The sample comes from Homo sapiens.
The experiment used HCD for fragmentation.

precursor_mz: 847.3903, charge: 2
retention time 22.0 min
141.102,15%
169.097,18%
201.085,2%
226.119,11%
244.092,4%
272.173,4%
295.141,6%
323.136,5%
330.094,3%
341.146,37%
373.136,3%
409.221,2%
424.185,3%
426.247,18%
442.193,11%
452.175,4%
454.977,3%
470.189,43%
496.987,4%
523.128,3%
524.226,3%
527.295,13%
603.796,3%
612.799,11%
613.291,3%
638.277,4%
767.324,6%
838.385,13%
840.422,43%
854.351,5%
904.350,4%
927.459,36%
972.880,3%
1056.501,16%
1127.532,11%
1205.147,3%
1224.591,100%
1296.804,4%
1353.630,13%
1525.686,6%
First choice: PAGDEPAESPSETPGPR
Estimated probability: 0.99
Modifications: none; Monoisotopic mass: 1692.7591 Da; Share of listed intensity explained: 92%; Backbone bonds with an ion: 11 of 16; From protein: Opioid growth factor receptor (OGFR, Q9NZT2); Species: Homo sapiens; Neutral mass: 1692.766 Da; Residues the ladder does not order: P1-A2, P10-E12, P14-G15, P16-R17
Annotation:
141.102,15% = a2
169.097,18% = b2
201.085,2% = AE internal
226.119,11% = b3
244.092,4% = AGD internal
272.173,4% = y2
295.141,6% = ?
323.136,5% = b4-H2O
330.094,3% = ?
341.146,37% = b4
373.136,3% = AGDE internal
409.221,2% = y4-NH3
424.185,3% = ?
426.247,18% = y4
442.193,11% = a5
452.175,4% = b5-H2O
454.977,3% = ?
470.189,43% = b5
496.987,4% = ?
523.128,3% = ?
524.226,3% = ?
527.295,13% = y5
603.796,3% = y12-H2O^2
612.799,11% = y12^2
613.291,3% = ?
638.277,4% = b7
767.324,6% = b8
838.385,13% = prec-H2O^2
840.422,43% = y8
854.351,5% = b9
904.350,4% = ?
927.459,36% = y9
972.880,3% = ?
1056.501,16% = y10
1127.532,11% = y11
1205.147,3% = ?
1224.591,100% = y12
1296.804,4% = ?
1353.630,13% = y13
1525.686,6% = y15